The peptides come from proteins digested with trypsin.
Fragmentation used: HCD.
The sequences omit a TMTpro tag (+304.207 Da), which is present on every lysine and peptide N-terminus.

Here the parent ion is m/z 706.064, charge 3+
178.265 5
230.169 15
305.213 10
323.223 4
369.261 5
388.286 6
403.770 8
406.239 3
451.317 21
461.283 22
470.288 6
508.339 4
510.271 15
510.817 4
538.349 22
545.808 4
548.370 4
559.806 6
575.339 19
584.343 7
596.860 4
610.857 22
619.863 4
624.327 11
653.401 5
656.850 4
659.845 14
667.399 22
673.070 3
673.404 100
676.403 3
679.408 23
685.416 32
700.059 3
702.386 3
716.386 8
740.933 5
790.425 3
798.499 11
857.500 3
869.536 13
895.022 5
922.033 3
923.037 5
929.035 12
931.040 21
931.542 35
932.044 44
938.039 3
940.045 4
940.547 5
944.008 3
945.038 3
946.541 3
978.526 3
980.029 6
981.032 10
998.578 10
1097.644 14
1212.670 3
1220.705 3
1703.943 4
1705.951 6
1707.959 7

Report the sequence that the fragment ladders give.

The neutral mass of the precursor (m/z 706.064, 3+) is 2115.170 Da.

y ladder, starting at 19.018 for water plus a proton, read from the C-terminus:
y1 451.317: +432.299 = K(+304.21)
y2 538.349: +87.032 = S
y3 685.416: +147.067 = F
y4 798.499: +113.083 = L/I
y5 869.536: +71.037 = A
y6 998.578: +129.042 = E
y7 1097.644: +99.066 = V
y8 1212.670: +115.026 = D
Final y -> MH+: 903.51 = a gap, not read here

Sequence with mass gaps: <gap 903.51>DVEALFSK. Mass does not tell L from I, so L stands for either.

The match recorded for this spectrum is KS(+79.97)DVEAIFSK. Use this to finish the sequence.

903.51 = (+304.21)-K(+304.21)S(+79.97) (calculated 903.508)
The whole peptide comes to 2115.180 Da, against 2115.170 measured.

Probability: 0.99
Fragment ions:
ion	m/z
intact tag	305.213
b1++	369.261
b2-H3PO4++	403.770
y1	451.317
b3-H3PO4++	461.283
b3++	510.271
b4-H3PO4++	510.817
y2	538.349
b4++	559.806
b5-H3PO4++	575.339
b6-H3PO4++	610.857
b5++	624.327
b6++	659.845
y3-H2O	667.399
precursor-H3PO4+++	673.404
y3	685.416
precursor-H2O+++	700.059
b7++	716.386
b8-H3PO4++	740.933
y4	798.499
y5	869.536
y6	998.578
y7	1097.644
y8	1212.670
b6-H3PO4	1220.705